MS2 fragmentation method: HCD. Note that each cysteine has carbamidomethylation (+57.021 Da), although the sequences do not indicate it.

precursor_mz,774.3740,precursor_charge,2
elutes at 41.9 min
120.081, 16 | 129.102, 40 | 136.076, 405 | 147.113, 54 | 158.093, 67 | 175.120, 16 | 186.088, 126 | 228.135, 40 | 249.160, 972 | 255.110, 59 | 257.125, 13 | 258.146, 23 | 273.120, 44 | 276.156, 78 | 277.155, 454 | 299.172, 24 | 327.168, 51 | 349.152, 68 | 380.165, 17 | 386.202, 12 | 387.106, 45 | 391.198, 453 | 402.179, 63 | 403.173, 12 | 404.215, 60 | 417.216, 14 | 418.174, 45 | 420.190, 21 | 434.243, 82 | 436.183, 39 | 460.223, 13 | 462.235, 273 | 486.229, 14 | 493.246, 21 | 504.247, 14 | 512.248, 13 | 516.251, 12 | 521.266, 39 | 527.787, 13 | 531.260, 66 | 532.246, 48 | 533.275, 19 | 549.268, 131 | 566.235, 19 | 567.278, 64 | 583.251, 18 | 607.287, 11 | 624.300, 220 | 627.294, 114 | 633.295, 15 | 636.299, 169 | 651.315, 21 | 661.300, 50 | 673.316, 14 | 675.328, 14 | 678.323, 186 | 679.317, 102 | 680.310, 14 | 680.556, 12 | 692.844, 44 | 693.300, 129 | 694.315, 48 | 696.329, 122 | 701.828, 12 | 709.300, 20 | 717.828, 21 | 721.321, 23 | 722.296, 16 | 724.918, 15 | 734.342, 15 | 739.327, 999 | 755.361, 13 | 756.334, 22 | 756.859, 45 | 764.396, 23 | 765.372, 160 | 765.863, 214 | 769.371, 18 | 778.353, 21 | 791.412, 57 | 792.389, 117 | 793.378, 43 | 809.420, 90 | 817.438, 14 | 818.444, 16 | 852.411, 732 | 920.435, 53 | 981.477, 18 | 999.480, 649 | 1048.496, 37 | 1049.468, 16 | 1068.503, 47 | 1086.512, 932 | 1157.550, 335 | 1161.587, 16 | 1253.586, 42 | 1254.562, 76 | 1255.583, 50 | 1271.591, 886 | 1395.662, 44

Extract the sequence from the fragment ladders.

Given a precursor m/z of 774.3740 and a charge of 2+, the neutral mass equals 1546.733 Da.

y fragments, read from the C-terminus, starting with one water and one proton (19.018):
y1 147.113: +128.095 = K
y2 276.156: +129.043 = E
y3 404.215: +128.059 = Q
y4 567.278: +163.063 = Y
y5 624.300: +57.022 = G
y6 739.327: +115.027 = perhaps D
y7 852.411: +113.084 = L/I
y8 999.480: +147.069 = F
y9 1086.512: +87.032 = S
y10 1157.550: +71.038 = A
y11 1271.591: +114.041 = N
Difference between MH+ and the last y ion: 276.15 = a gap consistent with L/I + Y

b ions read from the N-terminal end; the starting point is a proton (1.007):
b2 277.155: +276.148 = a gap consistent with L/I + Y
b3 391.198: +114.043 = N
b4 462.235: +71.037 = A
b5 549.268: +87.033 = S
b7 809.420: +260.152 = a gap consistent with F + L/I
b9 981.477: +172.057 = a gap consistent with D + G

That gives (276.148 Da)NASFL(115.027 Da)GYQEK; these steps do not settle the rest. Any L could be I.

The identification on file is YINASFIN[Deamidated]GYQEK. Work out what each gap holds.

YI weighs 276.147, for the gap of 276.148.
N[Deamidated] weighs 115.027, for the gap of 115.027.
Whole peptide: calculated 1546.730 Da, measured 1546.733.

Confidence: near certain
Ion assignments: 120.081 imm. F; 129.102 y1-H2O; 136.076 imm. Y; 147.113 y1; 158.093 int. NA-CO; 186.088 int. NA; 228.135 int. IN; 249.160 a2; 255.110 int. NAS-H2O; 258.146 y2-H2O; 273.120 int. NAS; 276.156 y2; 277.155 b2; 299.172 int. INA; 349.152 int. GYQ; 386.202 y3-H2O; 391.198 b3; 404.215 y3; 420.190 int. NASF; 434.243 a4; 462.235 b4; 531.260 b5-H2O; 532.246 b5-NH3; 549.268 b5; 567.278 y4; 624.300 y5; 627.294 y11-H2O^2; 636.299 y11^2; 678.323 b6-H2O; 692.844 y12^2; 721.321 y6-H2O; 722.296 y6-NH3; 739.327 y6; 765.372 precursor-H2O^2; 765.863 precursor-NH3^2; 791.412 b7-H2O; 792.389 b7-NH3; 809.420 b7; 852.411 y7; 981.477 b9; 999.480 y8; 1068.503 y9-H2O; 1086.512 y9; 1157.550 y10; 1253.586 y11-H2O; 1271.591 y11